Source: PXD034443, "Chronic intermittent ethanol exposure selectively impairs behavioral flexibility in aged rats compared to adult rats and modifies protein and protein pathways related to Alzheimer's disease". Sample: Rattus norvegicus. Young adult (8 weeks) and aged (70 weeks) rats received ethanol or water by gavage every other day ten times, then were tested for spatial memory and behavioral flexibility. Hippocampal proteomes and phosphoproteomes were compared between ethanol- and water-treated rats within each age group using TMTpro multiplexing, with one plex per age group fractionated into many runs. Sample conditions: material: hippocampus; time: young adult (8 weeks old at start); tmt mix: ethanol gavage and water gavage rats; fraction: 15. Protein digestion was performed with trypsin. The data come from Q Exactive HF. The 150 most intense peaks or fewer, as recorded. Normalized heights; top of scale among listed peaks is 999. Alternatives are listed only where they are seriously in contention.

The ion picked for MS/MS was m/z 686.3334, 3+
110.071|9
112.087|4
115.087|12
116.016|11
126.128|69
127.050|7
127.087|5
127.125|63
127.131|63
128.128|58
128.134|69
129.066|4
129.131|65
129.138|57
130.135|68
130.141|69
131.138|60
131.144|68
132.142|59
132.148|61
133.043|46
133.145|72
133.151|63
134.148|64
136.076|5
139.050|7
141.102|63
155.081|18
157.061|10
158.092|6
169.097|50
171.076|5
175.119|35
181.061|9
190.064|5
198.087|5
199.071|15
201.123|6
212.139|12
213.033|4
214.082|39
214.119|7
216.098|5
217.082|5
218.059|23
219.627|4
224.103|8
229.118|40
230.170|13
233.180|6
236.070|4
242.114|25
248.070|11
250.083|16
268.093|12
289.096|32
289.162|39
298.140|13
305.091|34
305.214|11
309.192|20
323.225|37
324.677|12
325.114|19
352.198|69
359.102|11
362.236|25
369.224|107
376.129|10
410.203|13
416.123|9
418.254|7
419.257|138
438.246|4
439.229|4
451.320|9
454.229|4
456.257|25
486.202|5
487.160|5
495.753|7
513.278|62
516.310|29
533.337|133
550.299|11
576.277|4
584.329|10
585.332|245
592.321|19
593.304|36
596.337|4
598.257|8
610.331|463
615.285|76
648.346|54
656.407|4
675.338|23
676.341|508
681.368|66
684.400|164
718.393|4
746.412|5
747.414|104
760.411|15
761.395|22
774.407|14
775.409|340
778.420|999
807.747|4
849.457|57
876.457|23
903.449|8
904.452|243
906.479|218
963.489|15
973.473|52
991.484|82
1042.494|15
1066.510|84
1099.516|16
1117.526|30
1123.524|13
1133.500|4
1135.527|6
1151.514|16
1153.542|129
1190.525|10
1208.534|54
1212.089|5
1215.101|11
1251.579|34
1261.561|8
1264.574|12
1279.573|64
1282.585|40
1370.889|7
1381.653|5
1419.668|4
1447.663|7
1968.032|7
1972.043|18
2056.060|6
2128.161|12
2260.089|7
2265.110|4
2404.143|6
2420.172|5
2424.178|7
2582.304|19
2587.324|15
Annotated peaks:
175.119,y1+
369.224,y3+
456.257,y4+
513.278,y5+
610.331,y6+
681.368,y7+
778.420,y8+
849.457,y9+
906.479,y10+
1066.510,y11+
1153.542,y12+
1282.585,y13+
1381.653,y14+
362.236,b1+
419.257,b2+
516.310,b3+
676.341,b4+
775.409,b5+
904.452,b6+
991.484,b7+
1151.514,b8+
1208.534,b9+
1279.573,b10+
1447.663,b12+
158.092,y1-NH3+
352.198,y3-NH3+
438.246,y4-H2O+
439.229,y4-NH3+
219.627,y4-H2O++
592.321,y6-H2O+
593.304,y6-NH3+
760.411,y8-H2O+
761.395,y8-NH3+
1135.527,y12-H2O+
1264.574,y13-H2O+
973.473,b7-H2O+
1133.500,b8-H2O+
1190.525,b9-H2O+
1261.561,b10-H2O+
648.346,a4+
747.414,a5+
876.457,a6+
963.489,a7+
1123.524,a8+
1251.579,a10+
1419.668,a12+
127.087,GP-CO internal
129.066,GA internal
141.102,AP-CO internal
155.081,GP internal
169.097,AP internal
190.064,C(cam)G-CO internal
199.071,ES-H2O internal
201.123,VE-CO internal
217.082,ES internal
218.059,C(cam)G internal
224.103,PGS-H2O internal
229.118,VE internal
242.114,PGS internal
248.070,SC(cam) internal
289.096,C(cam)GA internal
305.091,SC(cam)G internal
376.129,SC(cam)GA internal
410.203,PAPGS internal
486.202,PC(cam)VE internal
112.087,imm. R-NH3
133.043,imm. C(cam)
305.214,tag ion
126.128,reporter
127.125,reporter
127.131,reporter
128.128,reporter
128.134,reporter
129.131,reporter
129.138,reporter
130.135,reporter
130.141,reporter
131.138,reporter
131.144,reporter
132.142,reporter
132.148,reporter
133.145,reporter
133.151,reporter
134.148,reporter
Rank 1: (tmtpro)-GGPC(cam)VESC(cam)GAPAPGSPPR
Confidence in the match: very high
Not ruled out: none
Formula: C79[13C]7H138N24[15N]2O28S2; Calculated mass: 2055.9791 Da; Mass error: -0.3 ppm; Share of listed intensity explained: 82%; Bonds covered: 16 of 17; From protein: Calcium/calmodulin-dependent protein kinase kinase 2 (Camkk2, O88831); Taxon: Rattus norvegicus